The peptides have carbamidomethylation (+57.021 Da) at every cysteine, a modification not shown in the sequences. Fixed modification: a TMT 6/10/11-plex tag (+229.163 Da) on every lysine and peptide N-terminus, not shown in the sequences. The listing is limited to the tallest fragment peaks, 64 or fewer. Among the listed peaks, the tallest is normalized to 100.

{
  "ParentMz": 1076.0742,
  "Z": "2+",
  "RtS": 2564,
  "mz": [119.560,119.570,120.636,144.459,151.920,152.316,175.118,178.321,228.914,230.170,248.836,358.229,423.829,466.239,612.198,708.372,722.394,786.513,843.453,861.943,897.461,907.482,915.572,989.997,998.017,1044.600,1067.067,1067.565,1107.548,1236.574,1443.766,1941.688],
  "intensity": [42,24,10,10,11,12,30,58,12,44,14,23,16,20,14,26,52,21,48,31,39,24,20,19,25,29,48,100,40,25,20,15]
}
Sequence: QAKEEAQAEIEQYR (0.99)
Modified residues: only the fixed ones | Molecular formula: C87[13C]8H153N23[15N]2O31 | Calculated mass: 2150.1373 Da | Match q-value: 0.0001 | Protein match: V-type proton ATPase subunit G 1 (ATP6V1G1, O75348) | Location: 35-48 | Order not fixed by the main ion series: A6-E9, I10-E11
Fragment assignments: y1 (175.118); y3 (466.239); y5 (708.372); y9 (1107.548); y10 (1236.574); y12++ (861.943); y13++ (897.461); b1 (358.229); b3 (786.513); b4 (915.572); b5 (1044.600); b9 (1443.766); b9++ (722.394); b11++ (843.453); b12++ (907.482); prec-H2O++ (1067.067); prec-NH3++ (1067.565); tag ion (230.170)

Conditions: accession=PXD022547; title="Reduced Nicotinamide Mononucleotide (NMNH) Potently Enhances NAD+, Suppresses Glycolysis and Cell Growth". Sample from Homo sapiens. Experimental condition: material: cultured cells. Proteolysis was carried out with trypsin. Acquisition details: instrument Orbitrap Fusion Lumos, fragmentation HCD.